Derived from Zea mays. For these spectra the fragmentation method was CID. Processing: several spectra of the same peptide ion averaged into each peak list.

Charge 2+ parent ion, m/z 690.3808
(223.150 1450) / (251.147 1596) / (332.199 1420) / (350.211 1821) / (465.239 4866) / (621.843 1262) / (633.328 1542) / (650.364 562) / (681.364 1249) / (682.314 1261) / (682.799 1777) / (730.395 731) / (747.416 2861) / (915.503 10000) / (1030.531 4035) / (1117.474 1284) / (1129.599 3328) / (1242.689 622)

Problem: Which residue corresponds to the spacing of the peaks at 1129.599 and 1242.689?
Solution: The difference is 113.090, which corresponds to leucine or isoleucine (L/I), residue mass 113.084.

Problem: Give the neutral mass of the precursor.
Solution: 1378.747 Da, from (m/z − 1.00728) × 2.

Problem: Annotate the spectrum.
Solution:
- 650.364: y6
- 747.416: y7
- 915.503: y9
- 1030.531: y10
- 1129.599: y11
- 1242.689: y12
- 621.843: y12++
- 251.147: b2
- 350.211: b3
- 465.239: b4
- 633.328: b6
- 332.199: b3-H2O
- 223.150: a2
- 681.364: parent-H2O++

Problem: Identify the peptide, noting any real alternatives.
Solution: HLVDPAPPHLAGR
Chance of being right: 99%
Lower-ranked matches: -